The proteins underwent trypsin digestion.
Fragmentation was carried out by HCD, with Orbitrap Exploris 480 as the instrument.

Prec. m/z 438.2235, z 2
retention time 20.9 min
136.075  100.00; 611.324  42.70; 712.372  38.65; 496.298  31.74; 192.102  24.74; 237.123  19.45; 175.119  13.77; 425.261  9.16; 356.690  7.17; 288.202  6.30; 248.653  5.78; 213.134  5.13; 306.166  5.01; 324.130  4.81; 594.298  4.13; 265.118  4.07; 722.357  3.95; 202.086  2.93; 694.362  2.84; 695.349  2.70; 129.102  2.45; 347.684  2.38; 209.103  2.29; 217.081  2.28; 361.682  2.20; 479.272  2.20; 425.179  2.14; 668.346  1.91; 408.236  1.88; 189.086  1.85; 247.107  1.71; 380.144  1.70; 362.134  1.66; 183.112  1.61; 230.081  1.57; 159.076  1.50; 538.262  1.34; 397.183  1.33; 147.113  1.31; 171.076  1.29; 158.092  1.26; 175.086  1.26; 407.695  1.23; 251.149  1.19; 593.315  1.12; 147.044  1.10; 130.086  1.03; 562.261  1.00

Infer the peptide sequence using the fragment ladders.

The precursor m/z of 438.2235 at charge 2+ translates to a neutral mass of 874.432 Da.

y ions in order from the C-terminus, measured from water plus a proton (19.018):
y1 175.119: +156.101 = R
y2 288.202: +113.083 = L/I
y3 425.261: +137.059 = H
y4 496.298: +71.037 = A
y5 611.324: +115.026 = D
y6 712.372: +101.048 = T
Delta (MH+ - last y): 163.07 = Y

b ions in order from the N-terminus, measured from a proton (1.007):
b2 265.118: +264.111 = maybe T + Y; order not shown
b3 380.144: +115.026 = D

Answer: the peptide is YTDAHLR, with calculated mass 874.430 Da. The mass differences alone cannot distinguish L from I.

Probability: 90%
Labelled peaks: 136.08 -> immonium Y, 158.09 -> y1-NH3, 175.12 -> y1, 189.09 -> internal-TD-CO, 209.10 -> internal-AH, 217.08 -> internal-TD, 237.12 -> a2, 247.11 -> b2-H2O, 248.65 -> y4++, 251.15 -> internal-HL, 265.12 -> b2, 288.20 -> y2, 306.17 -> y5++, 324.13 -> internal-DAH, 347.68 -> y6-H2O++, 356.69 -> y6++, 362.13 -> b3-H2O, 380.14 -> b3, 408.24 -> y3-NH3, 425.18 -> internal-TDAH, 425.26 -> y3, 479.27 -> y4-NH3, 496.30 -> y4, 593.32 -> y5-H2O, 594.30 -> y5-NH3, 611.32 -> y5, 694.36 -> y6-H2O, 695.35 -> y6-NH3, 712.37 -> y6